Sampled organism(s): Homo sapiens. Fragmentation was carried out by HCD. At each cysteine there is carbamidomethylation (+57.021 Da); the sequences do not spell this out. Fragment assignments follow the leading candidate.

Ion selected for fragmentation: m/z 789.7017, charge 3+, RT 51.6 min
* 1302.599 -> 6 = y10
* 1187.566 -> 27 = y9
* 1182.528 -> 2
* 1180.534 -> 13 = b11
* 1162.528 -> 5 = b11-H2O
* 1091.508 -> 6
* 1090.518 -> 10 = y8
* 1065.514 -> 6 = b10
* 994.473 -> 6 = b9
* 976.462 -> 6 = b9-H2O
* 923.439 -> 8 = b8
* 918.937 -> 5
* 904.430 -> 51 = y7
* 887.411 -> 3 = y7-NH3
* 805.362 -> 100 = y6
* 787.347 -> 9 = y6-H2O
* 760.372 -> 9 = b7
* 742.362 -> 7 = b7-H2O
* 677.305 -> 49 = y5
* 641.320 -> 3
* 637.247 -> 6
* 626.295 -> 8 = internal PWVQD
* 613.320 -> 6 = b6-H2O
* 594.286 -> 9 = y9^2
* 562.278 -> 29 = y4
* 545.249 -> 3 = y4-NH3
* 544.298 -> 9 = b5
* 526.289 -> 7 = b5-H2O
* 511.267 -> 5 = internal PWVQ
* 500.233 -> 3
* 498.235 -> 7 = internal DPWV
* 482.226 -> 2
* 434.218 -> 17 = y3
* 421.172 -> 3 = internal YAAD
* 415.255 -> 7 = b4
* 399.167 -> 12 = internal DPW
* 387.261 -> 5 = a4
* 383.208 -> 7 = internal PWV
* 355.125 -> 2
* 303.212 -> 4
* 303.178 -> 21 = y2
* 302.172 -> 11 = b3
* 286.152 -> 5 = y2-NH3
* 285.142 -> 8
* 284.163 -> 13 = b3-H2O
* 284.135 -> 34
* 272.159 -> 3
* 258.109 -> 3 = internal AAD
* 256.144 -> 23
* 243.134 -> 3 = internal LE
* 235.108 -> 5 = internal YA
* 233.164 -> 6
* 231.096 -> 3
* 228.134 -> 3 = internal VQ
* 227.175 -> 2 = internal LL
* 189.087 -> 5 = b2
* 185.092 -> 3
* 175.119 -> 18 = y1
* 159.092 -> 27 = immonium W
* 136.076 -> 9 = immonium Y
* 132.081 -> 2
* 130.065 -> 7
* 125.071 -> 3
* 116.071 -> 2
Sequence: TSLLESEYAADPWVQDQMQR
Posterior probability: 99%
Chemical formula: C102H155N27O36S
Calculated mass: 2366.0849 Da
Intensity explained: 82%
Protein: NudC domain-containing protein 2 (NUDCD2, Q8WVJ2)
Organism: Homo sapiens
Neutral mass: 2366.083 Da
Stretches of unproven order: T1-S2, S6-E7